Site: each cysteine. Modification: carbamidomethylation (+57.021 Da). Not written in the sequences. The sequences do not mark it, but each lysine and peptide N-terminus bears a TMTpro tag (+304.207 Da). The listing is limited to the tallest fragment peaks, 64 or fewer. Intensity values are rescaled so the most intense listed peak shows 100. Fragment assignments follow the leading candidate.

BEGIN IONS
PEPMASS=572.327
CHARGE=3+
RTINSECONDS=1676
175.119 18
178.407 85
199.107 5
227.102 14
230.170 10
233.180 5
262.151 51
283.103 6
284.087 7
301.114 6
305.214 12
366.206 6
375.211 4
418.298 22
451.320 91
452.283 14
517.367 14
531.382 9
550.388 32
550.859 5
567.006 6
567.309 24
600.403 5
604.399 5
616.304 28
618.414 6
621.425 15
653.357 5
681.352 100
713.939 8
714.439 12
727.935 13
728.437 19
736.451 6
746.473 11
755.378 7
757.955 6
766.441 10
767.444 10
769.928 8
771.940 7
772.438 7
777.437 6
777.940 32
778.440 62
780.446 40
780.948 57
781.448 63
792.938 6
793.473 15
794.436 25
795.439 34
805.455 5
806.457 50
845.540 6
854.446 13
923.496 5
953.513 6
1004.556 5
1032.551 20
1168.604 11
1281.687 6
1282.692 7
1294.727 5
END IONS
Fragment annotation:
451.320,y1 +K
550.388,y2 +V
621.425,y3 +A
736.451,y4 +D
793.473,y5 +G
452.283,b1 +F
567.309,b2 +D
681.352,b3 +N
794.436,b4 +I
604.399,y3-NH3
653.357,a3
766.441,a4
301.114,internal QGD
305.214,whole tag
First choice: FDNIQGDAVK (0.99)
Calculated monoisotopic mass: 1713.9547 Da
Matched intensity: 30%
Cleavages seen: 9 of 9
Species: Homo sapiens
Precursor neutral mass: 1713.959 Da
Likely co-fragmented peptide: LLSQVVRPQESR (3+), giving y1 175.119, y2 262.151, b2 531.382, y5 616.304, b3 618.414, b4 746.473, b5 845.540

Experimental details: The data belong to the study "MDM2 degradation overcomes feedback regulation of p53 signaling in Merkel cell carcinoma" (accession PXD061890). Derived from Homo sapiens. The protein sample was treated with trypsin for digestion. Spectra were acquired by HCD fragmentation; the instrument was Orbitrap Fusion Lumos.